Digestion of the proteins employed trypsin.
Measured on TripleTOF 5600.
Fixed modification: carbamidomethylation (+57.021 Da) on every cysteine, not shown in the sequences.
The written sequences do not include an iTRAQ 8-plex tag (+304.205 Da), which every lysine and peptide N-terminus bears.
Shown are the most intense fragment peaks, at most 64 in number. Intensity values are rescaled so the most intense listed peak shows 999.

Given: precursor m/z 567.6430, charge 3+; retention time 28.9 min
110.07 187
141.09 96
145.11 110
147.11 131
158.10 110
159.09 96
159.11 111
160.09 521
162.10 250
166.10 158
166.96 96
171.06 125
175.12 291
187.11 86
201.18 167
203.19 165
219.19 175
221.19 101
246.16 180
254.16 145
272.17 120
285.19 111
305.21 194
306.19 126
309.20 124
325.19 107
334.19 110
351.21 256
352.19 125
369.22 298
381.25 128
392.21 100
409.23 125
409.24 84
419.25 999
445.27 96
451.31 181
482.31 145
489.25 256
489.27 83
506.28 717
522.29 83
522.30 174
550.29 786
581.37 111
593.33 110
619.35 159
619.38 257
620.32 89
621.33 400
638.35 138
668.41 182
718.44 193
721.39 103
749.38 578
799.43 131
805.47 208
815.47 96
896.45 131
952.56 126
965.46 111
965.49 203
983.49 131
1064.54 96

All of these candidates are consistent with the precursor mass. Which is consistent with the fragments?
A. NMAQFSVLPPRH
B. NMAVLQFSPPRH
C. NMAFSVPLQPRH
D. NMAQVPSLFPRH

A, sequence NMAQFSVLPPRH. The counts of b and y ions that match are 12 for A, 5 for B, 4 for C and 6 for D.

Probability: 0.99
Labelled peaks: 409.23 = y3 | 506.28 = y4 | 619.38 = y5 | 718.44 = y6 | 805.47 = y7 | 952.56 = y8 | 419.25 = b1 | 550.29 = b2 | 621.33 = b3 | 749.38 = b4 | 896.45 = b5 | 983.49 = b6 | 392.21 = y3-NH3 | 489.25 = y4-NH3 | 351.21 = y6-NH3++ | 965.49 = b6-H2O | 1064.54 = b7-H2O | 522.30 = a2 | 593.33 = a3 | 721.39 = a4 | 254.16 = PR internal | 110.07 = Imm-H | 305.21 = whole tag